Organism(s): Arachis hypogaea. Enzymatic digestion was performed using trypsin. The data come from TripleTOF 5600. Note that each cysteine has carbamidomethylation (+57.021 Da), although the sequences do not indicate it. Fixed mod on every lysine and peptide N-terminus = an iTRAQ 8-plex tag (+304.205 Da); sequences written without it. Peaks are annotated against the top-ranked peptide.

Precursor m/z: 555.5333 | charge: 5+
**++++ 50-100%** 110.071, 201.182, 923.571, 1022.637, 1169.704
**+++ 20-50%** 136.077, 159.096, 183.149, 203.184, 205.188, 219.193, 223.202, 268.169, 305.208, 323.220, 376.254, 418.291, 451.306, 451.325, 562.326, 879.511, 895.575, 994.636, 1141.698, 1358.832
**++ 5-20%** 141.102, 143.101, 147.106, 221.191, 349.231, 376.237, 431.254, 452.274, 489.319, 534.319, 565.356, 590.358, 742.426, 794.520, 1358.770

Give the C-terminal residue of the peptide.
Lysine, i.e. K.

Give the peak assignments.
Imm-H (110.07) | Imm-Y (136.08) | whole tag (305.21) | y1 (451.33) | y3 (742.43) | b2 (794.52) | y4 (879.51) | a3 (895.58) | b3 (923.57) | a4 (994.64) | b4 (1022.64) | b5 (1169.70) | y9 (1358.83)

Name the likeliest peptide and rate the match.
#1 KGEVFVFPIGLVHYQK | confident

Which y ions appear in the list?
y1, y3, y4 and y9.

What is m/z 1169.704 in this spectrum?
m/z 1169.704 is identified as b5, representing the first 5 residues (KGEVF), charge 1+.

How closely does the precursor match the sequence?
The computed m/z is 555.5365; the error is therefore -5.7 ppm.